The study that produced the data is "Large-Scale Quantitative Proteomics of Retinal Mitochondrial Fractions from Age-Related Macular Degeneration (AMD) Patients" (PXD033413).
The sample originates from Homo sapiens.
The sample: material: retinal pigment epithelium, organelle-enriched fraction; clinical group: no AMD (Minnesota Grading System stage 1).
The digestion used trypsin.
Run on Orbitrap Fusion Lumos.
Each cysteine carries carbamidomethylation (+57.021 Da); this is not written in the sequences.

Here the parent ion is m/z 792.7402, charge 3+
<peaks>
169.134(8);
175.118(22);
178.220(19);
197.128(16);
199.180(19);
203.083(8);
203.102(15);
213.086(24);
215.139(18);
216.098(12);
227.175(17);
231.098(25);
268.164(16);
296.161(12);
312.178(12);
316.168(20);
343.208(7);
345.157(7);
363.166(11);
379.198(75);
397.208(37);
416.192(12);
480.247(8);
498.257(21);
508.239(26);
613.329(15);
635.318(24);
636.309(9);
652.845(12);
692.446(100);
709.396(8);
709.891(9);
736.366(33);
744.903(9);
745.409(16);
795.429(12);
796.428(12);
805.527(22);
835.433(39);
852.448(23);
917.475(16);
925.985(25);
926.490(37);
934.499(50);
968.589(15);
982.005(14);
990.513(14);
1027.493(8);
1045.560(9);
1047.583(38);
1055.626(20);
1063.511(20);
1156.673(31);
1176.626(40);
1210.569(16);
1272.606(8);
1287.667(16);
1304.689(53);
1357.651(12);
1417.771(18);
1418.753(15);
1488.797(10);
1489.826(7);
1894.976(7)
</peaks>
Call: [Gln->pyro-Glu]-QALTEFNTAIQEIVVTHWHR
Confidence in the match: 99%
Modifications: cyclisation to pyroglutamate on the N-terminus; Formula: C108H162N30O31; Precursor mass error: -1.5 ppm; Bond coverage: 17 of 19; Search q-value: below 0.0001; Protein's organism: Homo sapiens; Precursor neutral mass: 2375.199 Da
Annotated peaks: y1+ (175.118), y2+ (312.178), y3+ (498.257), y4+ (635.318), y5+ (736.366), y6+ (835.433), y7+ (934.499), y8+ (1047.583), y9+ (1176.626), y10+ (1304.689), y10++ (652.845), y11+ (1417.771), y11++ (709.396), y12+ (1488.797), y12++ (744.903), y13++ (795.429), y14++ (852.448), y15++ (925.985), y16++ (990.513), b3+ (296.161), b4+ (397.208), y3-H2O+ (480.247), y7-NH3+ (917.475), y10-NH3+ (1287.667), y16-NH3++ (982.005), b4-H2O+ (379.198), b5-H2O+ (508.239), a3+ (268.164), internal LT-H2O (197.128), internal TE-CO (203.102), internal TE-H2O (213.086), internal LT (215.139), internal NT (216.098), internal TE (231.098), internal FNT-H2O (345.157), internal FNT (363.166), y12++ 13C (745.409), y15++ 13C (926.490)
Another precursor seems to contribute: AMLLTSYLPPPLLR, charge 2, m/z 792.96; its peaks: b2+ (203.083), b3+ (316.168), y6+ (692.446), y7+ (805.527), y8+ (968.589), y9+ (1055.626), y10+ (1156.673)